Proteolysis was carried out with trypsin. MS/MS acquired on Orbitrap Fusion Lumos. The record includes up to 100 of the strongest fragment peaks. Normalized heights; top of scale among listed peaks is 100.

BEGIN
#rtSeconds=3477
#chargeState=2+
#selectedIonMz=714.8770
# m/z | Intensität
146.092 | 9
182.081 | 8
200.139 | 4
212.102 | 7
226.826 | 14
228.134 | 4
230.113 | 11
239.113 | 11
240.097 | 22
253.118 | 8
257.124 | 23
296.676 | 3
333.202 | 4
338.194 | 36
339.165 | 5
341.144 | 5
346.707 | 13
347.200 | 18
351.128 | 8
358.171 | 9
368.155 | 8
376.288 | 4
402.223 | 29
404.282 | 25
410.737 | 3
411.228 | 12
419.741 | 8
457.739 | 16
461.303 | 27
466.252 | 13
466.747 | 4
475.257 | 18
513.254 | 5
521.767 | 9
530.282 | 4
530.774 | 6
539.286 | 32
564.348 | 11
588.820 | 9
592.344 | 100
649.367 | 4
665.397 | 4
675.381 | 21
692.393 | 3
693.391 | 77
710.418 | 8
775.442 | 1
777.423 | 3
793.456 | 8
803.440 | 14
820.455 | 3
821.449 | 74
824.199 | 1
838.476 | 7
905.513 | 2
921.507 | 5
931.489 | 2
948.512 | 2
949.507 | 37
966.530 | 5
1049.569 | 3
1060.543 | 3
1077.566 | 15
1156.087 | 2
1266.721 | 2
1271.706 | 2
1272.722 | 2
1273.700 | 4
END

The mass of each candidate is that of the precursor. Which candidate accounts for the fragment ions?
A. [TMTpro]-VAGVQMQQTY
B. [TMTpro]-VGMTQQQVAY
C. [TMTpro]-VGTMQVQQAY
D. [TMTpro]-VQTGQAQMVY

B

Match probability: 99%
Assignments: 182.08 -> y1, 253.12 -> y2, 404.28 -> b1, 461.30 -> b2, 592.34 -> b3, 693.39 -> b4, 821.45 -> b5, 949.51 -> b6, 1077.57 -> b7, 675.38 -> b4-H2O, 803.44 -> b5-H2O, 931.49 -> b6-H2O, 1060.54 -> b7-NH3, 376.29 -> a1, 564.35 -> a3, 665.40 -> a4, 793.46 -> a5, 921.51 -> a6, 1049.57 -> a7, 200.14 -> int(QV-CO), 212.10 -> int(TQ-H2O), 228.13 -> int(QV), 230.11 -> int(TQ), 257.12 -> int(QQ), 358.17 -> int(TQQ)